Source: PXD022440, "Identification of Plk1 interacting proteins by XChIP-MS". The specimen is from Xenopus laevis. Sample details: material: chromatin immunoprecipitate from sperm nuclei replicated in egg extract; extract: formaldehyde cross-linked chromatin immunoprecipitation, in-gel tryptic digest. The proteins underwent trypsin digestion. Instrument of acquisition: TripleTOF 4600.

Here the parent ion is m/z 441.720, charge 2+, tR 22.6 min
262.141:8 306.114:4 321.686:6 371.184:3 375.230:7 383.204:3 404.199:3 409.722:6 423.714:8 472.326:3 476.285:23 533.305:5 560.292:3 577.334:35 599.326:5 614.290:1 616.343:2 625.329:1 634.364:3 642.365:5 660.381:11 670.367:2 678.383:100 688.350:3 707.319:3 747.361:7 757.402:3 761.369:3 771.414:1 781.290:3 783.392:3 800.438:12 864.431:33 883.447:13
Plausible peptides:
* GM(+15.99)TTTLSR [very high]
Modifications: oxidation on M2; Theoretical neutral mass: 881.4277 Da; Order not fixed by the main ion series: G1-M2, T5-R8
Peaks accounted for: 476.285 [y4+], 577.334 [y5+ +T], 678.383 [y6+ +T], 306.114 [b3+ +GM(+15.99)T], 409.722 [precursor-CH4SO++]